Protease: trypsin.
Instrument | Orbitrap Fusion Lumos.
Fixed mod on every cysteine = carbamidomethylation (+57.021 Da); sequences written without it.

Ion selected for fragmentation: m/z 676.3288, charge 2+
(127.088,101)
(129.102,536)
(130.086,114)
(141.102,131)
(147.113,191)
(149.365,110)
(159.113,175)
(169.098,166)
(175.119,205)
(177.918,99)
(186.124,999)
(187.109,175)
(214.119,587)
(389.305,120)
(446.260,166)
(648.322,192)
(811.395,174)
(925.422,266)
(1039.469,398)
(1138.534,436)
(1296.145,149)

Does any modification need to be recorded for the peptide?
Yes, record deamidation on N8.

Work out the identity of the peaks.
129.102: y1-18
130.086: y1-17
147.113: y1
186.124: a2
214.119: b2
446.260: y4
648.322: y6
811.395: y7
925.422: y8
1039.469: y9
1138.534: y10

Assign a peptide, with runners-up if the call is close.
NVVNNYSN(+0.98)AEVK [98%]